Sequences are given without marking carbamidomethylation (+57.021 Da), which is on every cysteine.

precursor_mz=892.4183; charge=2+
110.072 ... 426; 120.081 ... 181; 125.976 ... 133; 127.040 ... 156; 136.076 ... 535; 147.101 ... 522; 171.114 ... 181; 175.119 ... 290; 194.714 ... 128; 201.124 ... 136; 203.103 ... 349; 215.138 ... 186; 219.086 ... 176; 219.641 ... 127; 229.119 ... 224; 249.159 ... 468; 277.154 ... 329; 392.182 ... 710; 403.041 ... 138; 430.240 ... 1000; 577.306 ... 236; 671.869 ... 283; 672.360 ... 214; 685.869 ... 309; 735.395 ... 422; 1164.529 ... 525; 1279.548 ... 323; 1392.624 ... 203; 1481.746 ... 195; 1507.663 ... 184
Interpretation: IYDLDGTNSNNFPGTR - fairly confident, 90%
Modifications: none | Chemical formula: C76H114N22O28 | Precursor mass error: +2.7 ppm | Neutral mass: 1782.822 Da | Residues the ladder does not order: I1-Y2, G6-N11, P13-T15
Assigned peaks:
110.072 ... 426 [?]; 120.081 ... 181 [imm F]; 125.976 ... 133 [?]; 127.040 ... 156 [?]; 136.076 ... 535 [imm Y]; 147.101 ... 522 [?]; 171.114 ... 181 [?]; 175.119 ... 290 [y1]; 194.714 ... 128 [?]; 201.124 ... 136 [int DL-CO]; 203.103 ... 349 [?]; 215.138 ... 186 [?]; 219.086 ... 176 [?]; 219.641 ... 127 [?]; 229.119 ... 224 [int DL]; 249.159 ... 468 [a2]; 277.154 ... 329 [b2]; 392.182 ... 710 [b3]; 403.041 ... 138 [?]; 430.240 ... 1000 [y4]; 577.306 ... 236 [y5]; 671.869 ... 283 [?]; 672.360 ... 214 [?]; 685.869 ... 309 [?]; 735.395 ... 422 [?]; 1164.529 ... 525 [y11]; 1279.548 ... 323 [y12]; 1392.624 ... 203 [y13]; 1481.746 ... 195 [?]; 1507.663 ... 184 [y14]

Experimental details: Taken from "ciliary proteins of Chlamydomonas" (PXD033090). The sample under study is from Chlamydomonas reinhardtii. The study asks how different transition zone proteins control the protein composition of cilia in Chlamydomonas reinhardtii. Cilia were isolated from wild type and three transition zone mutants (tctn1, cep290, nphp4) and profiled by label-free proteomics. Conditions of this sample: strain: 21gr (CC-1690, mt+); genotype: wild type; material: cilia. The sample was digested using trypsin. How were the spectra acquired? On Q Exactive HF, using HCD.